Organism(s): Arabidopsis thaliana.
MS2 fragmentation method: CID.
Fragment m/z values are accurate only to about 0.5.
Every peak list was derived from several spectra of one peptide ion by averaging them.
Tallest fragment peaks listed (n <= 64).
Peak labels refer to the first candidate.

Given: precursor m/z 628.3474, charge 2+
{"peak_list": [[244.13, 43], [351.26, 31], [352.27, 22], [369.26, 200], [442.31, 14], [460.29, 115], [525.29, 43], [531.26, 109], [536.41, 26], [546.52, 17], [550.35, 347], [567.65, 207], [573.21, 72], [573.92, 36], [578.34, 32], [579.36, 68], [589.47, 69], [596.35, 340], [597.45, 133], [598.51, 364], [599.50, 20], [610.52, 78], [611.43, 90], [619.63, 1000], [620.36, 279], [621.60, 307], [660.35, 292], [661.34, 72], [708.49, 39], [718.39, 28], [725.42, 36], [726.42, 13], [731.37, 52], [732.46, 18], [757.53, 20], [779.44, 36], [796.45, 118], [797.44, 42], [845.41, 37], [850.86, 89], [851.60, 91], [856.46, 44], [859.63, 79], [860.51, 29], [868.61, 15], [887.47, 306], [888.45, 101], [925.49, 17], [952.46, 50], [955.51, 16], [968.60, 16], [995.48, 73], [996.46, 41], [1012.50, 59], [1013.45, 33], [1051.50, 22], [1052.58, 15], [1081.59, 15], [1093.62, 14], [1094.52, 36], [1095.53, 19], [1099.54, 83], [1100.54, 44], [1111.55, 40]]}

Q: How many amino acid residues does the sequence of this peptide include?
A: It contains 10 residues.

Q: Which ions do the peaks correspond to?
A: y3 +PPR 369.26, y4 +R 525.29, y5 +A 596.35, y6 +E 725.42, y7 +A 796.45, y9 +SE 1012.50, b1 +[iTRAQ4plex]-V 244.13, b3 +SE 460.29, b4 +A 531.26, b5 +E 660.35, b6 +A 731.37, b7 +R 887.47, b9 +PP 1081.59, y3-H2O 351.26, y5-H2O 578.34, y5-NH3 579.36, y7-NH3 779.44, y9-NH3 995.48, prec-H2O^2+ 619.63, y5 isotope 597.45, b5 isotope 661.34, y6 isotope 726.42, b6 isotope 732.46, y7 isotope 797.44, b7 isotope 888.45, y9-NH3 isotope 996.46, y9 isotope 1013.45

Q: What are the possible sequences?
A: [iTRAQ4plex]-VSEAEARPPR (99%)

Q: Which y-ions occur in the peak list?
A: y3, y4, y5, y6, y7 and y9.

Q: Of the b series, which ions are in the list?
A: b1, b3, b4, b5, b6, b7 and b9.